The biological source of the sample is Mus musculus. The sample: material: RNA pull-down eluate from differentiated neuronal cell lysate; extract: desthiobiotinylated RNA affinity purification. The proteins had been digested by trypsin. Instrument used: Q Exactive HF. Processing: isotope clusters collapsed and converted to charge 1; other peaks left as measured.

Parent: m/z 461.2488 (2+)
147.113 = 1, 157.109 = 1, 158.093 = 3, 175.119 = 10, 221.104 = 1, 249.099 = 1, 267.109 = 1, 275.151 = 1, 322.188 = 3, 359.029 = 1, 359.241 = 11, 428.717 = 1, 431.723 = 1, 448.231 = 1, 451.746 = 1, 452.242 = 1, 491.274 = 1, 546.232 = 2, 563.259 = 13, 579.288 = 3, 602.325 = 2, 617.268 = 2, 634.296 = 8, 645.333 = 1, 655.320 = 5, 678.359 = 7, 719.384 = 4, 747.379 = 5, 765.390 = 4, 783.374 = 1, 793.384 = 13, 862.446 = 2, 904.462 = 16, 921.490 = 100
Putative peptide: RYQDAIR 99%
PTMs: none
Chemical formula: C39H64N14O12
Error: +0.3 ppm
Matched intensity: 72%
Bonds covered: 6 of 6
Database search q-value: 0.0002
Protein: Eukaryotic translation initiation factor 3 subunit L (Eif3l, Q8QZY1)
Taxon: Mus musculus
Precursor neutral mass: 920.483 Da
Fragment ions: y1-H2O 157.109; y1-NH3 158.093; y1 175.119; y3 359.241; b3 448.231; p-H2O^2+ 452.242; b4-NH3 546.232; b4 563.259; y5 602.325; b5-NH3 617.268; b5 634.296; a6 719.384; b6 747.379; y6 765.390; p 921.490